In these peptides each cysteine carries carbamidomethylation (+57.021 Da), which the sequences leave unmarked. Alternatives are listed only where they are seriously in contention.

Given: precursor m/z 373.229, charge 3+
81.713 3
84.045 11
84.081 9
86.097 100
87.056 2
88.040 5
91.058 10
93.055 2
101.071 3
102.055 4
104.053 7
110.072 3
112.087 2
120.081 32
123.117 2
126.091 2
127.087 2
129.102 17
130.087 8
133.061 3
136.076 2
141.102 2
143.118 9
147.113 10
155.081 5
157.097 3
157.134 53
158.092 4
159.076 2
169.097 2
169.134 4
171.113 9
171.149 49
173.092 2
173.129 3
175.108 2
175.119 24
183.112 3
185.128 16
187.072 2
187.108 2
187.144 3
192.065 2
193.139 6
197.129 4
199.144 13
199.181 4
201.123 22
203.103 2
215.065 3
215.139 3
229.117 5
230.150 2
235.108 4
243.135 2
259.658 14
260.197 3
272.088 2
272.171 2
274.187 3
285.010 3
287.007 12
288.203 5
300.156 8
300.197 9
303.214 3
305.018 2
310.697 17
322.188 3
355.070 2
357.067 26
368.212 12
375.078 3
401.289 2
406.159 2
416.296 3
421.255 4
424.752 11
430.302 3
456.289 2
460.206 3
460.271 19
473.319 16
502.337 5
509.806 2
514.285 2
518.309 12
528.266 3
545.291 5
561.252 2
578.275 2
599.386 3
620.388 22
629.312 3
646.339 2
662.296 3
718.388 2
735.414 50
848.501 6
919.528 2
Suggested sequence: VVAIDFGIKR - 99%
Calculated monoisotopic mass: 1116.6655 Da; Share of listed intensity explained: 63%; Backbone bonds with an ion: 9 of 9; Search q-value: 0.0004
Matched peaks: 86.10 imm L/I, 157.13 int(AI-CO), 735.41 y6, 171.15 a2, 120.08 imm F, 175.12 y1, 201.12 int(ID-CO), 620.39 y5, 460.27 y8^2+, 310.70 y5^2+, 473.32 y4, 185.13 int(AI), 199.14 b2, 368.21 y6^2+, 424.75 y7^2+, 143.12 int(VA-CO), 171.11 int(VA), 84.08 imm K-NH3, 300.16 int(AID), 848.50 y7, 88.04 imm D, 229.12 int(ID), 158.09 y1-NH3, 303.21 y2, 416.30 y3, 509.81 y9^2+, 919.53 y8, 112.09 imm R-NH3, 718.39 y6-NH3, 456.29 y4-NH3

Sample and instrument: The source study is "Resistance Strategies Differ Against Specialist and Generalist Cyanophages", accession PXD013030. Sample details: organism: Synechococcus; treatment: cyanophage infection. For digestion, trypsin was used. Acquired on Q Exactive with HCD.